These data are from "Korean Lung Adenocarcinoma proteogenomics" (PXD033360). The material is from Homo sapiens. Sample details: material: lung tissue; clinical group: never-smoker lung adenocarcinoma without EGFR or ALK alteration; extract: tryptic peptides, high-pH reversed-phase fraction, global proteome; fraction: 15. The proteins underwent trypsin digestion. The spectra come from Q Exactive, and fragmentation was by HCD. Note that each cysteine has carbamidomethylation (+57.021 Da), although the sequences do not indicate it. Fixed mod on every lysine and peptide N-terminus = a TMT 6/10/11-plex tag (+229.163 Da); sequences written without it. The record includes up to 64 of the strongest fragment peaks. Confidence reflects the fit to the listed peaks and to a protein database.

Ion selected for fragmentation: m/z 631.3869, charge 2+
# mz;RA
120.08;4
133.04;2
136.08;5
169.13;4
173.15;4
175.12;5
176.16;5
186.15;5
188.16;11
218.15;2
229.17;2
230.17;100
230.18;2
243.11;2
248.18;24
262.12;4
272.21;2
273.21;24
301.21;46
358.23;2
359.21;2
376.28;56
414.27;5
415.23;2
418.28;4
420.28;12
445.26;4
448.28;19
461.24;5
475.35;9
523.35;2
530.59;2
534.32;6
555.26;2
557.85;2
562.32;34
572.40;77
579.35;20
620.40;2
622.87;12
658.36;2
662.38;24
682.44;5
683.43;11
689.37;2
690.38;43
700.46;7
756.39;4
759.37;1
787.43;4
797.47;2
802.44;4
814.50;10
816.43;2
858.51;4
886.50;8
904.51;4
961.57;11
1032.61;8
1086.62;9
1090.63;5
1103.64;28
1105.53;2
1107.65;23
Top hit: AFNQPVK [0.99]
Modified residues: only the fixed ones
Chemical formula: C53[13C]8H98N12[15N]2O14
Calculated mass: 1260.7596 Da
Error: -0.3 ppm
Matched intensity: 71%
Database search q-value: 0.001
Species: Homo sapiens
Precursor neutral mass: 1260.759 Da
Residues whose order the peaks leave open: none
Peak assignments:
mz,ion
230.17,cleaved tag
572.40,y3
376.28,y1
301.21,b1
690.38,b4
562.32,b3
273.21,a1
662.38,a4
448.28,b2
420.28,a2
622.87,parent-NH3++
961.57,y6
683.43,y4-NH3
814.50,y5
475.35,y2
886.50,b6
700.46,y4
534.32,a3
682.44,y4-H2O
858.51,a6
120.08,imm(F)
787.43,b5
262.12,int FN
243.11,int NQ
797.47,y5-NH3